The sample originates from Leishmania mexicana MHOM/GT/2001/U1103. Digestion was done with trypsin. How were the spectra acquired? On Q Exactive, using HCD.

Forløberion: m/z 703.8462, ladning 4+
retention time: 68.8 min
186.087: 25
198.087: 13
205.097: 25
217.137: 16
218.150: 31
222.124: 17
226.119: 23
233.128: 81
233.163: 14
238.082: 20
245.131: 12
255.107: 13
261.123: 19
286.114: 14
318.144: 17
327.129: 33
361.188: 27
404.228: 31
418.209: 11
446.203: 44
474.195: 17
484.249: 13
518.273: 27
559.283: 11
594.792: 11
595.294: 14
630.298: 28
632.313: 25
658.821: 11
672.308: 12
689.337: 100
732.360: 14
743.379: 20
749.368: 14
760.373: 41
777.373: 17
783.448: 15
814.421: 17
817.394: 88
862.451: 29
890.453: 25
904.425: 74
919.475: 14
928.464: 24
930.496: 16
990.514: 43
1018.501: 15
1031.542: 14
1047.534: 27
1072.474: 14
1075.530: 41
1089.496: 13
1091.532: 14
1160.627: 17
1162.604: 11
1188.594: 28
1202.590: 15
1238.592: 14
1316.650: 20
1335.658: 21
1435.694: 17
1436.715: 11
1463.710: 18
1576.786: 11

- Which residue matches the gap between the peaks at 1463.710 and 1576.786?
  The residue matching the gap of 113.076 is leucine or isoleucine (L/I), residue mass 113.084.

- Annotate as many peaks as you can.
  {"218.15": "y2+ +AK", "404.23": "y3+ +W", "518.27": "y4+ +N", "632.31": "y5+ +N", "689.34": "y6+ +G", "760.37": "y7+ +A", "817.39": "y8+ +G", "904.43": "y9+ +S", "1089.50": "y11+ +GQ", "226.12": "b3+ +AGP", "446.20": "b5+ +YG", "990.51": "b9+", "1202.59": "b11+ +PD", "658.82": "b12++ +N", "1463.71": "b13+ +F", "732.36": "b13++", "1576.79": "b14+ +I", "672.31": "y6-NH3+", "1072.47": "y11-NH3+", "418.21": "a5+", "186.09": "internal GQ", "205.10": "internal FG", "233.13": "internal PY-CO", "261.12": "internal PY", "286.11": "internal GNN", "318.14": "internal GPY", "327.13": "internal PDN", "474.20": "internal PDNF", "559.28": "internal PYGQL"}

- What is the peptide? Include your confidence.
  AGPYGQLFRPDNFIFGQSGAGNNWAK (98%)

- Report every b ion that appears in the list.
  b3, b5, b9, b11, b12, b13 and b14.